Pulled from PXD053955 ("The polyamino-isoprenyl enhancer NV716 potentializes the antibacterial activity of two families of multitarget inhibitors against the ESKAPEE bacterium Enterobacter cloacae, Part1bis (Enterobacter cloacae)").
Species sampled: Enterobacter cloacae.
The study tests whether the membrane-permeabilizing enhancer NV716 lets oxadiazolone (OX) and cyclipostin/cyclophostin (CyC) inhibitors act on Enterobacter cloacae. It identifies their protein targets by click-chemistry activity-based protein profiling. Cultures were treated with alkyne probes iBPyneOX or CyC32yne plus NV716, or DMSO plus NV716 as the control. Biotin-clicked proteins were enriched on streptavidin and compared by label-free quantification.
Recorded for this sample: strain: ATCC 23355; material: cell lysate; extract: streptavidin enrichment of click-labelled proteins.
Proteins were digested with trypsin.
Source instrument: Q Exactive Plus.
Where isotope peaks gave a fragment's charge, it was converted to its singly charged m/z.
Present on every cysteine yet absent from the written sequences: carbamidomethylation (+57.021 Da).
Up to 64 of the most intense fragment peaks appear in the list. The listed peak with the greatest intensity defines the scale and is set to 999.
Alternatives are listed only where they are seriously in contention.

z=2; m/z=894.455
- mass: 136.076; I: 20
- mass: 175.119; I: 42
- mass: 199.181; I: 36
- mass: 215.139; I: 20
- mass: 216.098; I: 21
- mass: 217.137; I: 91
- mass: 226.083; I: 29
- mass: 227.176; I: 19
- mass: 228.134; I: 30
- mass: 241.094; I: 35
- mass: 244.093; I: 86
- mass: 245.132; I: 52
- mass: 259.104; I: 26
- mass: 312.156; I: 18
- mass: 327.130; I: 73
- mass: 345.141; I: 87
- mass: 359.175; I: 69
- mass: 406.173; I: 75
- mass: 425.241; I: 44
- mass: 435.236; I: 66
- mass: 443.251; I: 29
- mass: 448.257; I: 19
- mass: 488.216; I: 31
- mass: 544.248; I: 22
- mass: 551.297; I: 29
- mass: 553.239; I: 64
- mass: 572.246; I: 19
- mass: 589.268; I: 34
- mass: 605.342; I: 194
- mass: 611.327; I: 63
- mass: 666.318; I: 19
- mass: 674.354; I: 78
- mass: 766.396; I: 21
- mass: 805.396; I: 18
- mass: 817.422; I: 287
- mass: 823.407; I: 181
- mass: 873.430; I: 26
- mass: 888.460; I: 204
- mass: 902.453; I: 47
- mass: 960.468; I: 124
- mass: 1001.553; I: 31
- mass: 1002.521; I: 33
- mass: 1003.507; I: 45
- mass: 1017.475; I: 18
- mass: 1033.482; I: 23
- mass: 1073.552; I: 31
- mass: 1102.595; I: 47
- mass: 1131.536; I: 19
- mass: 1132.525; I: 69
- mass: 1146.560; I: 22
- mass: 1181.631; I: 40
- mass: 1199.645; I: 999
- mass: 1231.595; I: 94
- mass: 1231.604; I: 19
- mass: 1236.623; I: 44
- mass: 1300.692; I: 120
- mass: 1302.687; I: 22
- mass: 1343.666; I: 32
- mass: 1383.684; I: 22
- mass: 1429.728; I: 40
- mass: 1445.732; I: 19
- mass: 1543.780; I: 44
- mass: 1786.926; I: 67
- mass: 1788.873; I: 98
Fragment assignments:
1199.65 y11
817.42 y7
888.46 y8
605.34 y5
1300.69 y12
217.14 a2
345.14 internal NET
244.09 internal NE
327.13 internal NET-H2O
359.18 b3
435.24 y3
245.13 b2
1102.60 y10
1543.78 y14
175.12 y1
1429.73 y13
1181.63 y11-H2O
589.27 b5
488.22 b4
1001.55 y9
228.13 internal LN
226.08 internal NE-H2O
216.10 internal NE-CO
215.14 internal TL
136.08 immonium Y
572.25 b5-NH3
Leading candidate: MLNETPTLAPDGLPYR
Chance of being right: 99%
Modifications: none; Molecular formula: C79H126N20O25S; Share of listed intensity explained: 62%; Backbone bonds with an ion: 11 of 15; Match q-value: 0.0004; Precursor neutral mass: 1786.895 Da